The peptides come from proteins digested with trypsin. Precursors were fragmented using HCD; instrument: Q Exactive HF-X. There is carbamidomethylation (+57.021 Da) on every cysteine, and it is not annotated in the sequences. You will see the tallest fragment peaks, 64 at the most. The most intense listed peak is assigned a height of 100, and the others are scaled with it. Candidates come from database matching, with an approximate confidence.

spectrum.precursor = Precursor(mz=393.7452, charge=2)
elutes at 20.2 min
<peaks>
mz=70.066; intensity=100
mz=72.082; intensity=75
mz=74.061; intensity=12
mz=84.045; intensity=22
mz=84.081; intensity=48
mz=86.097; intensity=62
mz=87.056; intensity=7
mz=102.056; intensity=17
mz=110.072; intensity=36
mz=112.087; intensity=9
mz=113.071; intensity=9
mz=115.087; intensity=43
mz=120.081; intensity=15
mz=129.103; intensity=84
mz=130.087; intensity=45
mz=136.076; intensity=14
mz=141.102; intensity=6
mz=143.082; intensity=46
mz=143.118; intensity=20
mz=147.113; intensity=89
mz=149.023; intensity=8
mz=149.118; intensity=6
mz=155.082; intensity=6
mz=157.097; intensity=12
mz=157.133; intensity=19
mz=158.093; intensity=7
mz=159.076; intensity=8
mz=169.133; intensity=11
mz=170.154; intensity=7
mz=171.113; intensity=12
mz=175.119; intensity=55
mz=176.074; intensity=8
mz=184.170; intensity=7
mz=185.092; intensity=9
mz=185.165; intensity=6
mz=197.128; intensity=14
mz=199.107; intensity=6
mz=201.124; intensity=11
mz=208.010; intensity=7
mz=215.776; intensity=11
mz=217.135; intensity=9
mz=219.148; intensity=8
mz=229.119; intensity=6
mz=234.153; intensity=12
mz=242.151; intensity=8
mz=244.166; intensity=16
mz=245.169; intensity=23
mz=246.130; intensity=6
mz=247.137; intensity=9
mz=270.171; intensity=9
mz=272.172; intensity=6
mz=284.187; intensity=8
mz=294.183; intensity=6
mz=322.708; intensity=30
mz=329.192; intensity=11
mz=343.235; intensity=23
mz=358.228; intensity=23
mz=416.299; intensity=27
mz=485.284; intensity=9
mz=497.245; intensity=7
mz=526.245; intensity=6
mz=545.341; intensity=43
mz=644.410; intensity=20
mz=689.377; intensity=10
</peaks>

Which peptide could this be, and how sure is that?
{"AAVEKLR": 0.90}

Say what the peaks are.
[(72.082, "imm V"), (84.045, "imm E-H2O"), (84.081, "imm K-NH3"), (86.097, "imm L/I"), (102.056, "imm E"), (112.087, "imm R-NH3"), (115.087, "a2"), (143.082, "b2"), (158.093, "y1-NH3"), (175.119, "y1"), (242.151, "b3"), (322.708, "y5++"), (358.228, "y6++"), (416.299, "y3"), (545.341, "y4"), (644.410, "y5")]

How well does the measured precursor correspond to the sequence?
The theoretical m/z is 393.7452, which gives an error of -0.1 ppm.